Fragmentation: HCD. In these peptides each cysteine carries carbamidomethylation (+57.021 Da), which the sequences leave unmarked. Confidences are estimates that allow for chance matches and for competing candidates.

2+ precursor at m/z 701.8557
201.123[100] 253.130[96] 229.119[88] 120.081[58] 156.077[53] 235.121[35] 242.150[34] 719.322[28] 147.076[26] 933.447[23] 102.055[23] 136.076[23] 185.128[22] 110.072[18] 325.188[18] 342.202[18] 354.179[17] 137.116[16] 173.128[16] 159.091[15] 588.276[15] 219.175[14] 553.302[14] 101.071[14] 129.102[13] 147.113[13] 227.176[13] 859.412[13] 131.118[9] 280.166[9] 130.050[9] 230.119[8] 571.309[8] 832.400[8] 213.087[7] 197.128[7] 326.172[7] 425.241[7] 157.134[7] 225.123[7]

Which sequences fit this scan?
DILQTIMSFTPH
Confidence: near certain

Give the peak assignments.
y1 +H at 156.077 | y2 +P at 253.130 | y3 +T at 354.179 | y5 +SF at 588.276 | y6 +M at 719.322 | y7 +I at 832.400 | y8 +T at 933.447 | b2 +DI at 229.119 | b3 +L at 342.202 | b5 +QT at 571.309 | y2-H2O at 235.121 | b5-H2O at 553.302 | a2 at 201.123 | internal IL at 227.176 | internal LQ at 242.150 | imm(Q) at 101.071 | imm(H) at 110.072 | imm(F) at 120.081

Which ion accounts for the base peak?
m/z 201.123 is identified as a2, representing the first 2 residues (DI), charge 1+, minus CO.

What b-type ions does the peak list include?
b2, b3 and b5.

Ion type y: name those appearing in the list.
y1, y2, y3, y5, y6, y7 and y8.

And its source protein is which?
Mediator of RNA polymerase II transcription subunit 23 (MED23, Q9ULK4), residues 714 to 725.